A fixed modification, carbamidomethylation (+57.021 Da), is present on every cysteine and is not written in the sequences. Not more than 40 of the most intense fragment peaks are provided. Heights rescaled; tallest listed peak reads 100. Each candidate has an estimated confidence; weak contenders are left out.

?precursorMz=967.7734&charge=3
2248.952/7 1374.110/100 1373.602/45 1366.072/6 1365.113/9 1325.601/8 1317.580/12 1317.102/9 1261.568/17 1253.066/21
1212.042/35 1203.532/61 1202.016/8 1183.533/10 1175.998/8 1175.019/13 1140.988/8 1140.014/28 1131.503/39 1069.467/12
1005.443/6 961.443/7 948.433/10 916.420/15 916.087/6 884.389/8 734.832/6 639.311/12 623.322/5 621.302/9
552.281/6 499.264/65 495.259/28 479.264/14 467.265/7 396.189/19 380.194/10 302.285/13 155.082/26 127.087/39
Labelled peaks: [(499.264, "y5"), (1069.467, "y11"), (734.832, "y15^2"), (884.389, "y18^2"), (948.433, "y20^2"), (1005.443, "y21^2"), (1140.014, "y24^2"), (1183.533, "y25^2"), (1212.042, "y26^2"), (1261.568, "y27^2"), (1325.601, "y29^2"), (1374.110, "y30^2"), (916.420, "y30^3"), (155.082, "b2"), (380.194, "b5"), (479.264, "b6"), (623.322, "b8"), (1131.503, "y24-NH3^2"), (1175.019, "y25-NH3^2"), (1203.532, "y26-NH3^2"), (1253.066, "y27-NH3^2"), (1317.102, "y29-NH3^2"), (1365.113, "y30-H2O^2"), (127.087, "a2")]
Proposed sequence: GPPGAVGSP[Oxidation]GVNGAP[Oxidation]GEAGRDGNP[Oxidation]GNDGPP[Oxidation]GR
Confidence: 35%
Neutral mass: 2900.298 Da

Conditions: This sample is of Homo sapiens origin. The sample: material: sural nerve. Protease: trypsin. Instrument = Q Exactive HF; fragmentation = HCD.